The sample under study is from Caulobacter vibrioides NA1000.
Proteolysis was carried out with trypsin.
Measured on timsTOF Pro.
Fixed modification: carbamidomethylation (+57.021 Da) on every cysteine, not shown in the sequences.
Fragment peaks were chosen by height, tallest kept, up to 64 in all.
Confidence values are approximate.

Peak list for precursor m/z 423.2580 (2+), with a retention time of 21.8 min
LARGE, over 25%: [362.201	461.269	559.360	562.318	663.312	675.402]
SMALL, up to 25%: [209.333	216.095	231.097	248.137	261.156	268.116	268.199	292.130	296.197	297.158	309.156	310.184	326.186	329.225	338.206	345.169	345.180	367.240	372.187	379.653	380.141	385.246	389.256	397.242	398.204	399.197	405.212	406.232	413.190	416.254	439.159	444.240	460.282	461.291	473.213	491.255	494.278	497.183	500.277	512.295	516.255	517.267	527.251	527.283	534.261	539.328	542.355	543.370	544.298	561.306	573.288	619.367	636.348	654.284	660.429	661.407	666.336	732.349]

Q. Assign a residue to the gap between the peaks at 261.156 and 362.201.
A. The residue mass of threonine (T) is 101.048, which matches the gap of 101.045.

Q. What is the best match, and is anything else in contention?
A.
* GIITVTNK [almost certain, 99%]

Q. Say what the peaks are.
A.
m/z 261.156: y2
m/z 338.206: y6^2
m/z 345.180: y3-NH3
m/z 362.201: y3
m/z 367.240: b4-H2O
m/z 385.246: b4
m/z 444.240: y4-NH3
m/z 461.269: y4
m/z 562.318: y5
m/z 675.402: y6

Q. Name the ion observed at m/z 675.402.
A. Peak at m/z 675.402, assigned y6: the last 6 residues (ITVTNK), charge 1+.

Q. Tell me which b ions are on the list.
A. b4.

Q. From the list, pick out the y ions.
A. y2, y3, y4, y5 and y6.

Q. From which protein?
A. Heme chaperone-apocytochrome heme-lyase (CCNA_02848, A0A0H3CBM0), residues 555 to 562.